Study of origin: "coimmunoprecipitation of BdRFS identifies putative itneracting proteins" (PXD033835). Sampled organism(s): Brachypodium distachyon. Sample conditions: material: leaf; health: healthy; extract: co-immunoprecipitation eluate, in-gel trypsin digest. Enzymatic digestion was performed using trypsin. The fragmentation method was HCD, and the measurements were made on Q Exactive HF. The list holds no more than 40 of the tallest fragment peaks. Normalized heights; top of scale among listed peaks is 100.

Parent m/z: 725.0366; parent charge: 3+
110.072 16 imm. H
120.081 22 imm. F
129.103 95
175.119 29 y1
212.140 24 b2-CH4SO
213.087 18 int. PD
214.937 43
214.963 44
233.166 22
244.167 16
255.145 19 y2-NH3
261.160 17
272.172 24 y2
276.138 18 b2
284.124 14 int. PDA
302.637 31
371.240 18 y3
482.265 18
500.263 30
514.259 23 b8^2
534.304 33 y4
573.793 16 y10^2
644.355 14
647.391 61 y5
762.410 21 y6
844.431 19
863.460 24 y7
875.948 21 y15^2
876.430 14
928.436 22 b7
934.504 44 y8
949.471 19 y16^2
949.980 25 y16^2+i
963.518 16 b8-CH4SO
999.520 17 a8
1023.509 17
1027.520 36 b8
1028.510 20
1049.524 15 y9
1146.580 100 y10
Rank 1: KM(ox)FPDRHVPDATDIYVPR (very high)
Mods: oxidation on M2
Backbone bonds with an ion: 13 of 17
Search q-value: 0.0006
From protein: Amine oxidase domain-containing protein (BRADI_3g20677v3, A0A0Q3I6A4)
Protein positions: 389-406
Organism: Brachypodium distachyon
Residues the ladder does not order: K1-M2, P4-H7